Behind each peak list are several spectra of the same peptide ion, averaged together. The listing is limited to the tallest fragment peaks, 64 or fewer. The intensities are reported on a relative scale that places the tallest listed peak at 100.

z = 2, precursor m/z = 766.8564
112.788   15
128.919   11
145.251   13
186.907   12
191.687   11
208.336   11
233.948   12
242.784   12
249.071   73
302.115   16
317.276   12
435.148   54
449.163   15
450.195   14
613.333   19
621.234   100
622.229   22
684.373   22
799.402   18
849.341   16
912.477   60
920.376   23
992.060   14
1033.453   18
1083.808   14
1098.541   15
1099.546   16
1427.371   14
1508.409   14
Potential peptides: {"ALEWLADIWWDD": 0.99}
Chemical formula: C74H97N15O21; Calculated monoisotopic mass: 1531.6983 Da; Bonds covered: 7 of 11; Residues whose order the peaks leave open: A1-W4
Fragment annotation:
249.071	y2+
435.148	y3+
621.234	y4+
849.341	y6+
920.376	y7+
1033.453	y8+
613.333	b5+
684.373	b6+
799.402	b7+
912.477	b8+
1098.541	b9+
302.115	internal-WD
622.229	y4+ 13C
1099.546	b9+ 13C

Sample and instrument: MS2 fragmentation method: HCD.